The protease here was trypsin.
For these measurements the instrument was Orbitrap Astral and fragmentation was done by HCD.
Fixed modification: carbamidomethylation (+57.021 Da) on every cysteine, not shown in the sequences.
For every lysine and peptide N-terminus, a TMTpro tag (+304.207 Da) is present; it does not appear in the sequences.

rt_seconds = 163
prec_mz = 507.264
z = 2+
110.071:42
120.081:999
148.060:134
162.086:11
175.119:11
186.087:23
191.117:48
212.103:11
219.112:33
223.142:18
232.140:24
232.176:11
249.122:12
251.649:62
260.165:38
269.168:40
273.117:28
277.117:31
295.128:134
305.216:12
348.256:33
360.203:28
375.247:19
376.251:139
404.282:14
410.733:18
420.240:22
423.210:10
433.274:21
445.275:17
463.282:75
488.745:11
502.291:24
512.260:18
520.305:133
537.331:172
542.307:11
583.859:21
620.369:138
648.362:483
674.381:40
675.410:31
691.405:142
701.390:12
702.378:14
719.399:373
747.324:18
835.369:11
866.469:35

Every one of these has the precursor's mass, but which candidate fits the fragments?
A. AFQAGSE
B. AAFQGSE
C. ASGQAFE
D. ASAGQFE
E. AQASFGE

Option C: ASGQAFE.

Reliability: very strong, 99%
Fragment matches: 120.081 imm. F; 648.362 b4; 719.399 b5; 691.405 a5; 376.251 b1; 620.369 a4; 148.060 y1; 295.128 y2; 520.305 b3; 463.282 b2; 191.117 internal AF-CO; 866.469 b6; 219.112 internal AF; 348.256 a1; 277.117 y2-H2O; 273.117 internal SGQ; 502.291 b3-H2O; 186.087 internal GQ; 445.275 b2-H2O; 702.378 b5-NH3; 701.390 b5-H2O; 305.216 intact tag